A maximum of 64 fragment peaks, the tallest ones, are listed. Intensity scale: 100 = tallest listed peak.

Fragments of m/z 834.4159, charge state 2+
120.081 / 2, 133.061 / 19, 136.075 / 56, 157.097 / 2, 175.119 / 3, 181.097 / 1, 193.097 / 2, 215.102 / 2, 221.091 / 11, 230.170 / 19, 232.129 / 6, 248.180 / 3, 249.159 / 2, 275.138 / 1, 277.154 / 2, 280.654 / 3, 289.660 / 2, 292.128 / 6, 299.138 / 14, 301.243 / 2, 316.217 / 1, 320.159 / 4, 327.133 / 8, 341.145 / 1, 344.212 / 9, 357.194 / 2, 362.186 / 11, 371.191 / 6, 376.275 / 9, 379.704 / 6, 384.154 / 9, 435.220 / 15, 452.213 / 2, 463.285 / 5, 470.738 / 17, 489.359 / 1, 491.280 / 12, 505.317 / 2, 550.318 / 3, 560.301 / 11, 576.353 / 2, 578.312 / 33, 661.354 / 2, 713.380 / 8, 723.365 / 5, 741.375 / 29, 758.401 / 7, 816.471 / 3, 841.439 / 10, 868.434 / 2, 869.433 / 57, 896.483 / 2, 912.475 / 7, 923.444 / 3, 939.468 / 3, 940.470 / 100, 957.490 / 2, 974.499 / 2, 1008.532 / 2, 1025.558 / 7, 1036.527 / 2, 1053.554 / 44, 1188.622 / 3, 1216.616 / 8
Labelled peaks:
immonium F 120.081
y1 133.061
immonium Y 136.075
internal GV 157.097
internal YG-CO 193.097
y2-NH3 215.102
internal YG 221.091
tag ion 230.170
y2 232.129
internal LY-CO 249.159
internal LY 277.154
internal YQ 292.128
internal YY-CO 299.138
a1 316.217
internal YGV 320.159
internal YY 327.133
b1 344.212
internal YYG 384.154
y4 452.213
a2 463.285
b2 491.280
a3 550.318
b3-H2O 560.301
b3 578.312
a4 713.380
b4-H2O 723.365
b4 741.375
a5 841.439
b5 869.433
a6 912.475
b6-NH3 923.444
b6 940.470
a7 1025.558
b7-NH3 1036.527
b7 1053.554
a8 1188.622
b8 1216.616
Leading candidate: [TMT6plex]-NFSYQALYYGVN
How sure: confident, 99%
PTMs: a TMT 6/10/11-plex tag on the N-terminus; Intensity explained: 83%; Cleavages seen: 10 of 11; Observed mass: 1666.817 Da; Residues whose order the peaks leave open: Y9-G10

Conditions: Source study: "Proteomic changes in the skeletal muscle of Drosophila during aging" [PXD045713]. Sampled organism(s): Drosophila melanogaster. The sample: run type: fraction series; strain: w1118; material: thorax (skeletal muscle), male; mixed conditions: age 1 week and 8 weeks; fraction: 3. Digestion enzyme: trypsin. Setup: Orbitrap Fusion, HCD.